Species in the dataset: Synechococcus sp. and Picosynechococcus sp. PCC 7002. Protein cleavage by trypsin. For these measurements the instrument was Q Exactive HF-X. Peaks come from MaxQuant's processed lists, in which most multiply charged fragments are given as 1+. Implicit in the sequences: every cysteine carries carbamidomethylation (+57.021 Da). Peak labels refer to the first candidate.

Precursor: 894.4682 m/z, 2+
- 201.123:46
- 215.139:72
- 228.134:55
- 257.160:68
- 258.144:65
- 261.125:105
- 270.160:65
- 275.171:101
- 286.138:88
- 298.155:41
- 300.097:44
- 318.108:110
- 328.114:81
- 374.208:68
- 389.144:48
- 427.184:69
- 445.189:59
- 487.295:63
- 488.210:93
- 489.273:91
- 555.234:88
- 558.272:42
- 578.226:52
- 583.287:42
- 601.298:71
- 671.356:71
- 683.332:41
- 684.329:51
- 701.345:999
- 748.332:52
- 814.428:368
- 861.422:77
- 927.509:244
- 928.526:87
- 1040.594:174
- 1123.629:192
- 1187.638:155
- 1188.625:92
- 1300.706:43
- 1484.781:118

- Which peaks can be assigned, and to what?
  701.345 [y6] | 814.428 [y7] | 927.509 [y8] | 1123.629 [y10-CH4SO] | 1040.594 [y9] | 1187.638 [y10] | 1484.781 [y12-H2O] | 318.108 [int(DW(+15.99))] | 261.125 [int(IM(+15.99))] | 275.171 [y2] | 488.210 [b4] | 489.273 [y4] | 286.138 [b3] | 328.114 [int(PDD)] | 861.422 [b7] | 601.298 [b5] | 427.184 [int(PDDV)] | 257.160 [y2-H2O] | 374.208 [int(IM(+15.99)I)] | 258.144 [a3] | 487.295 [int(IM(+15.99)IL)] | 228.134 [int(VQ)] | 748.332 [b6] | 578.226 [int(DW(+15.99)IM(+15.99))] | 684.329 [y6-NH3] | 389.144 [int(ADW(+15.99))] | 1300.706 [y11] | 583.287 [b5-H2O] | 683.332 [y6-H2O]

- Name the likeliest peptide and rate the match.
  VADW(+15.99)IM(+15.99)ILLPDDVQK
Reliability: 90%